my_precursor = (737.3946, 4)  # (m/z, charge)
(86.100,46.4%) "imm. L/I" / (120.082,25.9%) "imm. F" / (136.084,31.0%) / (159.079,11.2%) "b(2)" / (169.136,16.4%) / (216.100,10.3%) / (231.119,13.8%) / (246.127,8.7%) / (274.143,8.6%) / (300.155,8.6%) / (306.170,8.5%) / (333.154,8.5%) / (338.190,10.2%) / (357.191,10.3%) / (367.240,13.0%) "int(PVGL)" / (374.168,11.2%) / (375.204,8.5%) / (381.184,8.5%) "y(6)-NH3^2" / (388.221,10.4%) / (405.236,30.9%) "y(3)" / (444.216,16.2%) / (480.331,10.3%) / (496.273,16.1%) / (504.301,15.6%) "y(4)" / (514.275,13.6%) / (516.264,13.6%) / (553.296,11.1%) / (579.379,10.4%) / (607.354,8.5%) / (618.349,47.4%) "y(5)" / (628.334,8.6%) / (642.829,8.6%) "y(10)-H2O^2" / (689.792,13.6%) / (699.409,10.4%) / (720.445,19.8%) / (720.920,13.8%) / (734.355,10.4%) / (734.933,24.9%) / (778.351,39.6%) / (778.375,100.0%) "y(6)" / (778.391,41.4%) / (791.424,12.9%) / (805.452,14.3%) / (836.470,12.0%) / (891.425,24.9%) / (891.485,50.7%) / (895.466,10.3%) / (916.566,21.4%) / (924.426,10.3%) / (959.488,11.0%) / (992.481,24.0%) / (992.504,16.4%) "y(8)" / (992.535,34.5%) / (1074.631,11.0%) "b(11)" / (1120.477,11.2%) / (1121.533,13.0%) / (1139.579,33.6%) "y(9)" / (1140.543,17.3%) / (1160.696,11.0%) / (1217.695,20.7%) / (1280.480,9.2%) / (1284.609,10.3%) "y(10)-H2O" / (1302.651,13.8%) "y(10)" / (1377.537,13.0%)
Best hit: GTPVGLIVSHLPFGPTAYFTLC[+57.0215]NVVMR
Match probability: 90%
Calculated mass: 2945.5296 Da
Precursor mass error: +6.7 ppm
Intensity explained: 34%
Protein: U3 small nucleolar ribonucleoprotein protein IMP4 (IMP4, Q96G21)
Order taken from the database: G1-T2, P3-L11, P12-A17, T20-L21, V25-R27

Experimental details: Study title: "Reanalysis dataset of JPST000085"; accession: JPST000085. Source species: Homo sapiens. The protease used was trypsin. Analysis was carried out on TripleTOF 5600.